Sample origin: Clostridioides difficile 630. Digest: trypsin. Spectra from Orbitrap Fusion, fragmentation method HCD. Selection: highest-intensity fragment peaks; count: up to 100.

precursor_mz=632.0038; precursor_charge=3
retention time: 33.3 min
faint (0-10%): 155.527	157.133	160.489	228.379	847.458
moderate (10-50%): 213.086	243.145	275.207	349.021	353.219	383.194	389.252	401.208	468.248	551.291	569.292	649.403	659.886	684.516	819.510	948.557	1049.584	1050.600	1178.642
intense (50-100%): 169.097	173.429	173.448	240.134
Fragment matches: 275.207 = y2 +KK | 389.252 = y3 +N | 649.403 = y5 +FL | 819.510 = y7 +GL | 948.557 = y8 +E | 1178.642 = y10 +ET | 169.097 = b2 +[Delta:H(2)C(2)]-AA | 240.134 = b3 +A | 353.219 = b4 +L | 468.248 = b5 +D | 569.292 = b6 +T | 243.145 = int NK
Candidate: [Delta:H(2)C(2)]-AAALDTFETEGLFLNKK (90%)
Monoisotopic mass: 1892.9884 Da
Precursor error: +0.6 ppm